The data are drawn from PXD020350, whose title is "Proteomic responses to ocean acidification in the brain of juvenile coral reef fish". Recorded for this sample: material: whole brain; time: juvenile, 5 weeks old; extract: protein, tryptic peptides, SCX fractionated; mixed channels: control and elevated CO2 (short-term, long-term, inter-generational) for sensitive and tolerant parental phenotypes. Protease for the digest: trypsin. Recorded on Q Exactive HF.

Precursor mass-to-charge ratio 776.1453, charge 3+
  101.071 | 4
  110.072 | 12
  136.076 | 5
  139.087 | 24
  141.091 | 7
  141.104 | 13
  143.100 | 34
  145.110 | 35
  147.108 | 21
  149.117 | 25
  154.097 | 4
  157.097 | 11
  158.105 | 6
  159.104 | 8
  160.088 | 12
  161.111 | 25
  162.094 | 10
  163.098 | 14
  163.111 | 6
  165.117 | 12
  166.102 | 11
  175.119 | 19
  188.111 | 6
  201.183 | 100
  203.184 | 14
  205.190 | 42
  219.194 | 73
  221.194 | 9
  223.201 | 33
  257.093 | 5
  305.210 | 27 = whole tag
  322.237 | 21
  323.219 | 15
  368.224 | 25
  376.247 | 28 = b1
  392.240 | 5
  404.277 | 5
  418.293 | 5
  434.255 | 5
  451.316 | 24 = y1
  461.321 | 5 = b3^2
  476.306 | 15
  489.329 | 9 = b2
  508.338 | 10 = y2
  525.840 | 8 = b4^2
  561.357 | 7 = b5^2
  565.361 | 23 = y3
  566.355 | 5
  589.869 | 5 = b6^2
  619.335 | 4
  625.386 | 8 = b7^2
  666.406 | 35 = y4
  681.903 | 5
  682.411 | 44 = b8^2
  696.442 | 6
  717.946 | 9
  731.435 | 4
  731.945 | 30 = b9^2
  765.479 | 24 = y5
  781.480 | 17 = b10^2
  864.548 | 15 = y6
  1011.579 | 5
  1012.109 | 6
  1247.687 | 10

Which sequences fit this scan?
[+304.2054]-AIK[+304.2054]EAGANVVVTGGK[+304.2054]
Reliability: 99%

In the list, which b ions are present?
b1, b2, b3, b4, b5, b6, b7, b8, b9 and b10.

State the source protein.
T-complex protein 1 subunit theta (A0A3Q1ERG2), residues 282 to 296 (other genes whose proteins hold it: 1).

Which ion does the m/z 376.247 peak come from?
m/z 376.247: b1, the first residue (A), charge 1+.